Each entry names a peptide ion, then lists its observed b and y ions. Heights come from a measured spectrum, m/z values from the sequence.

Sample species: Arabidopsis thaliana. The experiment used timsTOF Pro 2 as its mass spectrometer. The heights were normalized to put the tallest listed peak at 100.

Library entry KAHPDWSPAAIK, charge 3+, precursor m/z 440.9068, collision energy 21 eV
250.1656|20.1% y5^2+
331.2340|53.1% y3
411.6983|43.0% b7^2+
499.3239|100.0% y5
531.2618|91.1% b10^2+
586.3559|38.0% y6
735.3573|45.8% b6
772.4352|25.1% y7
822.3893|37.4% b7
887.4622|43.0% y8
990.4792|27.9% b9

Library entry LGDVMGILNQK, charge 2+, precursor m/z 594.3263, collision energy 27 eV
502.2984|52.3% y4
516.2487|60.9% b5
615.3824|79.7% y5
672.4039|53.1% y6
803.4444|100.0% y7
902.5128|19.5% y8
1017.5397|60.9% y9
1074.5612|54.7% y10

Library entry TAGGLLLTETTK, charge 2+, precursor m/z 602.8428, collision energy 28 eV
349.2082|11.9% y3
400.2191|76.9% b5
478.2508|35.0% y4
513.3031|63.8% b6
579.2985|35.0% y5
692.3825|100.0% y6
805.4666|80.8% y7
1032.5935|61.6% y10

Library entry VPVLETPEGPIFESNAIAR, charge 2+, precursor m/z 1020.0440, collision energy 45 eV
359.2401|54.0% y3
409.2809|54.5% b4
430.2773|58.2% y4
538.3235|47.9% b5
639.3712|50.9% b6
865.4666|38.8% b8
907.4632|61.8% y8
922.4880|38.2% b9
1019.5408|29.1% b10
1020.5472|100.0% y9
1117.6000|29.1% y10
1132.6249|39.4% b11
1174.6215|67.9% y11
1400.7168|29.7% y13

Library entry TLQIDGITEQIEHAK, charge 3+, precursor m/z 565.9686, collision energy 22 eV
343.1976|100.0% b3
597.3355|39.9% y5
620.8121|20.3% y11^2+
677.3541|92.6% y12^2+
741.3834|70.3% y13^2+
741.4141|14.2% b7
797.9254|91.2% y14^2+
854.4366|43.9% y7
955.4843|57.4% y8
1240.6168|74.3% y11

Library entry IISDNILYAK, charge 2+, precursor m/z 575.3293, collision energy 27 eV
381.2133|100.0% y3
494.2973|58.4% y4
656.3614|59.3% b6
721.4243|77.0% y6
836.4512|57.5% y7
923.4833|96.5% y8
1036.5674|51.3% y9

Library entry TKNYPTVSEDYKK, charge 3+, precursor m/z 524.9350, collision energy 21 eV
385.1900|4.3% y6^2+
434.7242|100.0% y7^2+
438.2711|56.9% y3
553.2980|58.3% y4
672.3275|61.6% y11^2+
682.3406|34.1% y5
705.3566|42.2% b6
769.3727|45.5% y6
804.4250|44.1% b7
969.4888|48.3% y8

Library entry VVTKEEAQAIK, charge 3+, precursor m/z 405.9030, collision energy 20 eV
230.1499|37.6% y4^2+
443.2375|90.1% b8^2+
459.2926|47.5% y4
509.2824|86.4% y9^2+
530.3297|35.2% y5
558.8166|100.0% y10^2+
659.3723|75.3% y6
686.3719|42.6% b6
788.4149|35.2% y7
1017.5575|33.3% y9

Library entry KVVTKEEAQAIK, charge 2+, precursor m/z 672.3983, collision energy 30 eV
327.2391|100.0% b3
530.3297|75.5% y5
685.4243|93.1% b6
788.4149|61.8% y7
814.4669|88.2% b7
1017.5575|75.5% y9
1116.6260|79.4% y10
1197.6837|54.9% b11

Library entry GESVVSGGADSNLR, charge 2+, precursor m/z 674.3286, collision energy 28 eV
373.1718|100.0% b4
472.2402|67.8% b5
604.3049|100.0% y5
744.3522|63.0% b9
789.3849|69.2% y8
859.3792|47.3% b10
876.4170|58.9% y9
975.4854|60.3% y10
1161.5858|51.4% y12

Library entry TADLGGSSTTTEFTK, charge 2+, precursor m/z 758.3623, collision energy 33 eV
288.1190|94.5% b3
395.2289|72.5% y3
458.2245|100.0% b5
515.2460|47.2% b6
524.2715|50.4% y4
726.3668|74.8% y6
914.4465|44.9% y8
1001.4786|38.6% y9
1058.5000|52.0% y10
1115.5215|37.8% y11
1121.4957|66.2% b12
1228.6056|35.4% y12
1268.5641|71.6% b13
1343.6326|41.7% y13

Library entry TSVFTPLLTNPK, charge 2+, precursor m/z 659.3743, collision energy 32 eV
459.2562|17.5% y4
536.2715|33.3% b5
572.3402|38.3% y5
685.4243|18.2% y6
746.4083|9.9% b7
782.4771|100.0% y7
883.5247|21.1% y8
1030.5931|40.6% y9
1129.6616|22.1% y10

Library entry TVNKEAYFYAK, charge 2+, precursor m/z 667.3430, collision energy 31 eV
315.1663|100.0% b3
381.2133|55.1% y3
528.2817|72.5% y4
572.3038|65.3% b5
691.3450|65.3% y5
762.3821|45.7% y6
891.4247|63.8% y7
953.4727|92.9% b8
1019.5197|81.9% y8
1116.5360|39.4% b9
1133.5626|65.3% y9

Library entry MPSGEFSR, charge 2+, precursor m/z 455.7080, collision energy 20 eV
229.1005|5.6% b2
262.1510|6.7% y2
316.1326|5.7% b3
373.1540|0.4% b4
409.2194|11.1% y3
502.1966|2.8% b5
538.2620|8.7% y4
595.2834|32.6% y5
649.2650|8.9% b6
682.3155|100.0% y6
736.2971|2.2% b7
779.3682|85.8% y7